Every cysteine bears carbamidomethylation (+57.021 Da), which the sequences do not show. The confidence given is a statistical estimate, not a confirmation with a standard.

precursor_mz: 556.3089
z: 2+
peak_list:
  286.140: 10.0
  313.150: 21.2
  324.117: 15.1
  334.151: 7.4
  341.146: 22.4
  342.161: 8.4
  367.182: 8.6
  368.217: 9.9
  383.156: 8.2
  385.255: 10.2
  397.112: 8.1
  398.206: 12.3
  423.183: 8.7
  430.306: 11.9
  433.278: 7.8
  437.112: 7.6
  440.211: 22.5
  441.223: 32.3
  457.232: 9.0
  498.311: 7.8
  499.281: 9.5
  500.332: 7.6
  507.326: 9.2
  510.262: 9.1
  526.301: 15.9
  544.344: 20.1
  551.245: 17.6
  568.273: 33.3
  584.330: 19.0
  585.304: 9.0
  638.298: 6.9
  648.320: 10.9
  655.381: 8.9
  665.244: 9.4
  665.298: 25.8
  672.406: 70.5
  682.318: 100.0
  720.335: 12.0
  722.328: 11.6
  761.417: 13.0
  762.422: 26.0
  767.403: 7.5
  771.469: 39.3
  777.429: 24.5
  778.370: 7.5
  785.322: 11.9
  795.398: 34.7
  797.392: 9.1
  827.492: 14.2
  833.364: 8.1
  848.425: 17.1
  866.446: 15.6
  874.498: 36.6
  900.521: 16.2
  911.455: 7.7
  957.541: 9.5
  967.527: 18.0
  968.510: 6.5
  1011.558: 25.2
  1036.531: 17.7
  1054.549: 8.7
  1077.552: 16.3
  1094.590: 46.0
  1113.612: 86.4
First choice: SPTPGQIGGAVK
ID confidence: low
Lower-ranked matches: none
Peak identities: 286.140 = b3 | 440.211 = b5 | 544.344 = y6 | 551.245 = b6-NH3 | 568.273 = b6 | 655.381 = y7-NH3 | 672.406 = y7 | 767.403 = a9 | 778.370 = b9-NH3 | 795.398 = b9 | 848.425 = b10-H2O

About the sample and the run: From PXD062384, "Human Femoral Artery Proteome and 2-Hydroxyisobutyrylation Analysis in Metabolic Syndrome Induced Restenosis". The sample originates from Homo sapiens. The digestion used trypsin. The experiment used timsTOF Pro as its mass spectrometer. Fragment m/z values are singly charged equivalents where a charge could be assigned, and as recorded otherwise.